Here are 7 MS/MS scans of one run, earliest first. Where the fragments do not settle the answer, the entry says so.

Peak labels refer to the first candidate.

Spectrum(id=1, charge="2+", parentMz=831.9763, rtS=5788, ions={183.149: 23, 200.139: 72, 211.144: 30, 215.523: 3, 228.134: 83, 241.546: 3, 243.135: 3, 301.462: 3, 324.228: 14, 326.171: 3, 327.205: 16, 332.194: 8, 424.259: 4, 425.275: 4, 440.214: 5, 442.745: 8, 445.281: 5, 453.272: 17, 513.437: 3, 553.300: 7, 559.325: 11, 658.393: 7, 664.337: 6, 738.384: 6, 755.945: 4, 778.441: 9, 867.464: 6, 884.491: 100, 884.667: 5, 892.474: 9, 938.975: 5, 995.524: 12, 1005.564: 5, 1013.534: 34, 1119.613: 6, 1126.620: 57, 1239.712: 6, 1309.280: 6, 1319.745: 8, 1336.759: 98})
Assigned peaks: 884.491 y8 | 1336.759 y12 | 228.134 b2 | 200.139 a2 | 1126.620 y10 | 1013.534 y9 | 211.144 int PI | 183.149 int PI-28 | 453.272 int PIIE | 327.205 b3 | 324.228 int PII | 995.524 y9-18 | 559.325 y5 | 442.745 y8^2 | 332.194 y3 | 658.393 y6 | 553.300 int PEVNI | 1239.712 y11 | 867.464 y8-17 | 440.214 int PEVN | 445.281 y4 | 1005.564 b9 | 424.259 b4 | 243.135 int IE | 326.171 int PEV
Peptide: (+57.02)-GLVPIIEPEVNINAK, fair, 75%

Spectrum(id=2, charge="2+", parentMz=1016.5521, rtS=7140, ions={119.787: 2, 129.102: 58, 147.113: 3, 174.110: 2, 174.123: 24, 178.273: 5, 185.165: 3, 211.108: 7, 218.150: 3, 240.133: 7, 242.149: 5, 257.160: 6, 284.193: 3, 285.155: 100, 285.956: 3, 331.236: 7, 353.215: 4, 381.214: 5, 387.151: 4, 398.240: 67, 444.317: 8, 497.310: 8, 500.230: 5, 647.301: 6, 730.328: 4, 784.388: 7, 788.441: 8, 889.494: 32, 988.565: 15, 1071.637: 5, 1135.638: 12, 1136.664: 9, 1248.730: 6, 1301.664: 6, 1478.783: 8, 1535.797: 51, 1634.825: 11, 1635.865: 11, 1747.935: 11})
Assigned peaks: 285.155 b2 | 398.240 b3 | 129.102 a1 | 1535.797 y14 | 889.494 y8 | 988.565 y9 | 1135.638 y10 | 1747.935 y16 | 1478.783 y13 | 444.317 y4 | 497.310 b4 | 788.441 y7 | 784.388 b7 | 331.236 y3 | 257.160 a2 | 1248.730 y11 | 242.149 int QL | 381.214 b3-17 | 387.151 int VGDD | 218.150 y2 | 147.113 y1
Peptide: (+57.02)-VQLVGDDLFVTNTEILAK, fair, 70%

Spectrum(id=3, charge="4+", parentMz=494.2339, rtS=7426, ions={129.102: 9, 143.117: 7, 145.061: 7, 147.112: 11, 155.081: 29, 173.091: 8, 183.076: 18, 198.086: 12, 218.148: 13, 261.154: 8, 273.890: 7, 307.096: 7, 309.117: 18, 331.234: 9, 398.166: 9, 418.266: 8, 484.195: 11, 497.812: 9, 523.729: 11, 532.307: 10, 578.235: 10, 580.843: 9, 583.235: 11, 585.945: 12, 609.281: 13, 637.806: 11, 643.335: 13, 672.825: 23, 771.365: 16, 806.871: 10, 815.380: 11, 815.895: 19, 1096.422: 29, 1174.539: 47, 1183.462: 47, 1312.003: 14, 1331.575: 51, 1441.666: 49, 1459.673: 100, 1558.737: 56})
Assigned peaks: 1459.673 y13 | 1558.737 y14 | 1441.666 y13-18 | 1174.539 y10 | 1183.462 b12-18 | 1096.422 b11-18 | 672.825 y12^2 | 183.076 b2-18 | 771.365 y14-17^2 | 218.148 y2 | 643.335 y6-17 | 147.112 y1 | 806.871 y15-17^2 | 532.307 y5 | 398.166 b5-18 | 331.234 y3 | 129.102 y1-18 | 418.266 y4 | 173.091 a2 | 145.061 int GS
Peptide: EAGSAVDAVFESIQNSLAK with a calcium ion in place of two protons (+37.947 Da) (unlocalised), good, 90%
Taxon: Staphylococcus aureus

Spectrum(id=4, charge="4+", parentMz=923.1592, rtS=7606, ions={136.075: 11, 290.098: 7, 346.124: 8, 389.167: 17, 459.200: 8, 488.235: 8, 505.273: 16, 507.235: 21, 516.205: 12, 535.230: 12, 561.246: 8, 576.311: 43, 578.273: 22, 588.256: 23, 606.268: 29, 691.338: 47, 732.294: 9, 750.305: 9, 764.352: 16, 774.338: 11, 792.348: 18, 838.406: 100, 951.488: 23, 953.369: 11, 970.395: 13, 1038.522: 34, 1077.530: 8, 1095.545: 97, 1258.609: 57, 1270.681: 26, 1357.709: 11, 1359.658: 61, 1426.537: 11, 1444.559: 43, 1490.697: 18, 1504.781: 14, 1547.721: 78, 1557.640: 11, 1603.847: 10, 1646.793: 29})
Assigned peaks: nothing assigned
Peptide: no peptide assigned

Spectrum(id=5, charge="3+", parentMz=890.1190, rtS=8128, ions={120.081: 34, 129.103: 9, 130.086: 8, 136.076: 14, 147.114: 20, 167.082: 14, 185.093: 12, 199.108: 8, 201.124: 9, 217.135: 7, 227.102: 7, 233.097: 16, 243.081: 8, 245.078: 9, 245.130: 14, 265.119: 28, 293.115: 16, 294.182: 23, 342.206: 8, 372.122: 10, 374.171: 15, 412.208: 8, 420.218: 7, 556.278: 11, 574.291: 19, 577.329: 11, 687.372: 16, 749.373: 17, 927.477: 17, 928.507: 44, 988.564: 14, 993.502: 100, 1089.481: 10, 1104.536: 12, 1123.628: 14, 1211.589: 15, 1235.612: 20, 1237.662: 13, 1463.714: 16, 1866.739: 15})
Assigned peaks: 993.502 y8 | 120.081 F immonium | 265.119 a2 | 1235.612 y10 | 147.114 y1 | 574.291 int PFESL | 749.373 y6 | 1463.714 y12 | 293.115 b2 | 687.372 int PFESLI | 374.171 int PFE | 245.130 int PF | 136.076 Y immonium | 1104.536 y9-17 | 577.329 y5 | 129.103 y1-18 | 201.124 int SL | 130.086 y1-17 | 342.206 int ILD | 217.135 int PF-28
Peptide: EYLPFESLILDLNQPFD(+57.02)VTETK, speculative, 35%

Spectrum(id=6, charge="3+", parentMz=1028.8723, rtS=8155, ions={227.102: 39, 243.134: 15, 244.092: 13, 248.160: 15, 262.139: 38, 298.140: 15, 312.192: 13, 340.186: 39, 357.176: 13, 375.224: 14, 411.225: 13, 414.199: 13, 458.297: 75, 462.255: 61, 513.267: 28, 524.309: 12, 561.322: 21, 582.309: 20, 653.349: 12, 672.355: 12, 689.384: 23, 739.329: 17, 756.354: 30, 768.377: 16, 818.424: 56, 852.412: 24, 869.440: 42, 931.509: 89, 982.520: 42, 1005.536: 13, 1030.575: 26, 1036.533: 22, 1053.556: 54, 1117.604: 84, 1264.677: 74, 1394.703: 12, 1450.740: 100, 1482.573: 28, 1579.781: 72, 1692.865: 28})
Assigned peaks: nothing assigned
Peptide: unassigned

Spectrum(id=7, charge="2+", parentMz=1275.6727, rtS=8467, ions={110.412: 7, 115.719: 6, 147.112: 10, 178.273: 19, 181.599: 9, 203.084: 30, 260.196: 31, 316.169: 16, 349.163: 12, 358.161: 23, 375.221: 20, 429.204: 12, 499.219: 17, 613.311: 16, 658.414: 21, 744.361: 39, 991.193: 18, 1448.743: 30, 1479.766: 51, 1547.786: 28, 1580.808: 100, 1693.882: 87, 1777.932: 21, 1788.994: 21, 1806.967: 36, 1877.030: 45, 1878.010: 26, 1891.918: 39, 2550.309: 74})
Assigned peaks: 1580.808 y15 | 1693.882 y16 | 2550.309 p | 1479.766 y14 | 744.361 b7 | 1806.967 y17 | 260.196 y2 | 203.084 b2 | 1878.010 y18 | 358.161 int LED | 1788.994 y17-18 | 658.414 y6 | 1777.932 b17 | 375.221 y3 | 316.169 b3 | 147.112 y1
Peptide: AMLEDLAILTGAQVITDDLGLDLK with a sodium ion in place of a proton (+21.982 Da) (unlocalised), good, 90%

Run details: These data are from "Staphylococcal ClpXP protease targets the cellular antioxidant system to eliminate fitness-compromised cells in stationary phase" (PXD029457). Species: Staphylococcus aureus. The peptides result from digestion with trypsin. Run on Orbitrap Fusion Lumos.